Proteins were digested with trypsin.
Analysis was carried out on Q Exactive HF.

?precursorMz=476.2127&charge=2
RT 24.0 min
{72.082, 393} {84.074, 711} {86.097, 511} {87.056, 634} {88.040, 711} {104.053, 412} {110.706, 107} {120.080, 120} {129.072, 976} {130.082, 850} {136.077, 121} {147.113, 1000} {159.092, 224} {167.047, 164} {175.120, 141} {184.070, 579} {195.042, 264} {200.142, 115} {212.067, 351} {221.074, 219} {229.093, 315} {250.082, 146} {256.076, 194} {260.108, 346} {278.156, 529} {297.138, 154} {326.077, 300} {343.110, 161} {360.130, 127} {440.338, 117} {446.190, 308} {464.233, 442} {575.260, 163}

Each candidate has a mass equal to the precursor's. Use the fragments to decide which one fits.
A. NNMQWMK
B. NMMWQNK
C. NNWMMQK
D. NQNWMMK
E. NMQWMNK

Chosen: A (NNMQWMK).

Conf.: 95%
Explained peaks:
- a1, 87.056
- immonium M, 104.053
- y1, 147.113
- immonium W, 159.092
- b2-NH3, 212.067
- b2, 229.093
- y2, 278.156
- b3-NH3, 343.110
- b3, 360.130
- y3, 464.233
- y4-NH3, 575.260